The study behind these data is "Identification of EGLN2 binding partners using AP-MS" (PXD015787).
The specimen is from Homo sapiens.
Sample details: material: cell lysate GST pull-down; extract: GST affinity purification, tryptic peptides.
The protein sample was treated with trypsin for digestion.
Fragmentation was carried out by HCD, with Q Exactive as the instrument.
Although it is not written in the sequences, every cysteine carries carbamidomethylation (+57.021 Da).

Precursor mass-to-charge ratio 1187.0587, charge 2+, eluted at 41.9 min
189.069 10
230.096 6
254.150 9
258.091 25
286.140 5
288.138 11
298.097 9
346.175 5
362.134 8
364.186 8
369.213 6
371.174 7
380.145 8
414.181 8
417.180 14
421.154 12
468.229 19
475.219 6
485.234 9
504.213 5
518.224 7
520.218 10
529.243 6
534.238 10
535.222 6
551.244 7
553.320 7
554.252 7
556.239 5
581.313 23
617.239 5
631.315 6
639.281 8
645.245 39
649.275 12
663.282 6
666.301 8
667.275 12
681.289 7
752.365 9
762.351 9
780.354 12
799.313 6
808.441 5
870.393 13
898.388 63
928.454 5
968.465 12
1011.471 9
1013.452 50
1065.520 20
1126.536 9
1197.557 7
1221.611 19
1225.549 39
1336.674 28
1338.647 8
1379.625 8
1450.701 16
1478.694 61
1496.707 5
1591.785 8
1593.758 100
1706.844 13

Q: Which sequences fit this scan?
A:
1) MGVESYLPCPLLPSYHCPGVP 99%

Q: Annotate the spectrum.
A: y14 1593.758, y8-H2O 898.388, y13-H2O 1478.694, y9 1013.452, internal PSYHC 645.245, y12 1336.674, internal PC 258.091, internal PCPLL 581.313, y11-H2O 1221.611, internal LPCP 468.229, b4 417.180, y15 1706.844, b7 780.354, b6 667.275, b3 288.138, b2 189.069, internal YLPC 534.238, b7-H2O 762.351, y10 1126.536, a7 752.365, y3-H2O 254.150, internal HC 298.097, a6 639.281, y6 666.301, internal ESY-H2O 362.134, internal ESY 380.145, internal SYL 364.186, internal CPGV 414.181, internal LPC 371.174, internal PC-CO 230.096, y5 529.243, y4 369.213, y13 1496.707, internal GVE 286.140, internal SYL-H2O 346.175, b5 504.213

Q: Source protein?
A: Prolyl hydroxylase EGLN2 (EGLN2, Q96KS0), residues 34 to 54.

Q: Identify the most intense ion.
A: Ion: y14. m/z: 1593.758. Corresponds to the last 14 residues (PCPLLPSYHCPGVP), charge 1+.

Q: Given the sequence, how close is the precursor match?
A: m/z calculated: 1187.0574. Resulting error: +1.1 ppm.